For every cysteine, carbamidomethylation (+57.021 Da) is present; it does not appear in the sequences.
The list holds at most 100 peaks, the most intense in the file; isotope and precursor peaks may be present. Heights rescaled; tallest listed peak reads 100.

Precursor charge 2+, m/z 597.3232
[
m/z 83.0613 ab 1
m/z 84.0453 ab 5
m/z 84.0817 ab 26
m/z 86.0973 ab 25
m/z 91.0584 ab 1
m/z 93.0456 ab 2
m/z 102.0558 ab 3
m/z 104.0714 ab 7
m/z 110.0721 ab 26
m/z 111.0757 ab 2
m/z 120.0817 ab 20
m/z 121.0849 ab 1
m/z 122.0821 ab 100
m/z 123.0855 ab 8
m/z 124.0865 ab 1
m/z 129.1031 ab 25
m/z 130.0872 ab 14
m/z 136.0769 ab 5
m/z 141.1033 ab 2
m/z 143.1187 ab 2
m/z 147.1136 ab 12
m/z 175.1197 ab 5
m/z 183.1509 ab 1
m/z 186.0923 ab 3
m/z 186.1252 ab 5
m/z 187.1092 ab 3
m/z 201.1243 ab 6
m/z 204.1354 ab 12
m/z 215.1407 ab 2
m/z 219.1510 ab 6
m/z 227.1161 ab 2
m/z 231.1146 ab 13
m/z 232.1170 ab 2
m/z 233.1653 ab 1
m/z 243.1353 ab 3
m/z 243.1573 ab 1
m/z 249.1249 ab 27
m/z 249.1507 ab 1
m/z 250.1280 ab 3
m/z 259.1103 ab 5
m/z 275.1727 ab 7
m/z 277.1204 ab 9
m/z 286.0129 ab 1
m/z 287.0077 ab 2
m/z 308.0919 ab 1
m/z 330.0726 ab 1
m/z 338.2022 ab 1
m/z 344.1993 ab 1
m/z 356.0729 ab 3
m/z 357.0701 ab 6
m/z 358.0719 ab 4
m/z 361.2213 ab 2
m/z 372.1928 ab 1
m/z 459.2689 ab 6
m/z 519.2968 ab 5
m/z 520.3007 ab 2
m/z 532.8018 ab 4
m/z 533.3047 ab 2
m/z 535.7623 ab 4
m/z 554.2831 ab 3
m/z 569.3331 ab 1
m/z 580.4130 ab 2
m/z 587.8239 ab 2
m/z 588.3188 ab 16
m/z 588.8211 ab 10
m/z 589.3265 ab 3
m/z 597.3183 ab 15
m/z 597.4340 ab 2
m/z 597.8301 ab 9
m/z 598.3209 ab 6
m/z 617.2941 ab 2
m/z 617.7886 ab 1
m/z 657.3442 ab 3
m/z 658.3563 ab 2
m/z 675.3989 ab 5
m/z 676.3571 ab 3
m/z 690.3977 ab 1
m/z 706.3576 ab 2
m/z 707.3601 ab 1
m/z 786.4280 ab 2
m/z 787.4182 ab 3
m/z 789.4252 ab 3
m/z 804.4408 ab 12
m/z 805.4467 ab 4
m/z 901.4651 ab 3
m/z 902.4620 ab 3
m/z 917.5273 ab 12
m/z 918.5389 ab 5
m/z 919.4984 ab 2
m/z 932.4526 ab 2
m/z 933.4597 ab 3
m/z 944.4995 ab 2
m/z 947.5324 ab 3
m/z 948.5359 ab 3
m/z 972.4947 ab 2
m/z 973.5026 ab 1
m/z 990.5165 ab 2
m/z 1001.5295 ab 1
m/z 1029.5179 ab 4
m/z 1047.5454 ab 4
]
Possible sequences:
1) Q(deam)FIERPFAGK (confidence 99%)
Monoisotopic mass: 1192.6241 Da
Share of listed intensity explained: 52%
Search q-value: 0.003
Stretches of unproven order: P6-F7
Fragment ions: 249.1249 -> a2; 84.0817 -> immonium K-NH3; 86.0973 -> immonium L/I; 129.1031 -> y1-H2O; 120.0817 -> immonium F; 588.3188 -> parent-H2O²⁺; 130.0872 -> y1-NH3; 147.1136 -> y1; 917.5273 -> y8; 804.4408 -> y7; 204.1354 -> y2; 588.8211 -> parent-H2O²⁺ isotope; 277.1204 -> b2; 275.1727 -> y3; 459.2689 -> y8²⁺; 918.5389 -> y8 isotope; 519.2968 -> y5; 675.3989 -> y6; 186.1252 -> y2-H2O; 84.0453 -> immonium E-H2O; 259.1103 -> b2-H2O; 532.8018 -> y9²⁺; 805.4467 -> y7 isotope; 1047.5454 -> b9; 1029.5179 -> b9-H2O; 589.3265 -> parent-H2O²⁺ 2nd isotope; 657.3442 -> b5-H2O; 901.4651 -> b7-H2O; 102.0558 -> a1; 243.1353 -> int IE; 250.1280 -> a2 isotope; 187.1092 -> y2-NH3; 787.4182 -> y7-NH3; 902.4620 -> b7-H2O isotope; 990.5165 -> b8; 533.3047 -> y9²⁺ isotope; 972.4947 -> b8-H2O; 520.3007 -> y5 isotope; 215.1407 -> int IE-CO; 786.4280 -> y7-H2O; 121.0849 -> immonium F isotope; 973.5026 -> b8-H2O isotope; 372.1928 -> b3-H2O; 338.2022 -> y6²⁺

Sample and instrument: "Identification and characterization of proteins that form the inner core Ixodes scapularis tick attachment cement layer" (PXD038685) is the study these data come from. Organisms in this study: Ixodes scapularis and Oryctolagus cuniculus. Sample details: extract: urea protein extract, trypsin digest. The peptides come from proteins digested with trypsin. These spectra were measured on Q Exactive HF.